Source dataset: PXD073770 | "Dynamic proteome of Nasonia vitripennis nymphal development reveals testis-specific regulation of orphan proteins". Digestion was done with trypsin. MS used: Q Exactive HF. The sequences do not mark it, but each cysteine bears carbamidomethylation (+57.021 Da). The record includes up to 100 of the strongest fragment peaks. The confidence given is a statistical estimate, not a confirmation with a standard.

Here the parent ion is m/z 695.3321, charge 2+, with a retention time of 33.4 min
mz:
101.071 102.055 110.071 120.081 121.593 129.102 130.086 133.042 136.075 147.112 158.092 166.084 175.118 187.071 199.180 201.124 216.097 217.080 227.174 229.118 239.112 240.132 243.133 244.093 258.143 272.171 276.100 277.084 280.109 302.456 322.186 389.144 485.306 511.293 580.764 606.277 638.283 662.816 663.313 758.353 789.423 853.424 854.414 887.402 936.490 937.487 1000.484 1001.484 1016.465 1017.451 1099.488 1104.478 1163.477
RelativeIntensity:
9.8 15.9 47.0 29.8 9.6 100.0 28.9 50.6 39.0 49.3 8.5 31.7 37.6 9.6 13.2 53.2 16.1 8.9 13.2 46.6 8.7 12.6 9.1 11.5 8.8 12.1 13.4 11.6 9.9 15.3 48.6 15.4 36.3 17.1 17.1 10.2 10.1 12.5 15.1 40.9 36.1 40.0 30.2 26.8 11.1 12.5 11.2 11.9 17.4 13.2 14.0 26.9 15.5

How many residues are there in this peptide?
A total of 12 residues.

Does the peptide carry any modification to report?
Yes. To report: oxidation on M3.

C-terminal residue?
Arginine (R).

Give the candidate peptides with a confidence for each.
LLM(+15.99)EECSPAAPR (99%)

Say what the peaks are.
102.055 Imm-E, 133.042 Imm-C(cam), 158.092 y1-NH3, 175.118 y1, 199.180 a2, 227.174 b2, 272.171 y2, 511.293 y5, 758.353 y7, 887.402 y8, 1163.477 y10

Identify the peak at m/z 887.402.
It is y8 at m/z 887.402: the last 8 residues (ECSPAAPR), charge 1+.

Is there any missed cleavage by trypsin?
None present.

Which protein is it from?
Polypeptide N-acetylgalactosaminyltransferase (A0A7M7IZG8), residues 623 to 634 (other genes whose proteins hold it: 1).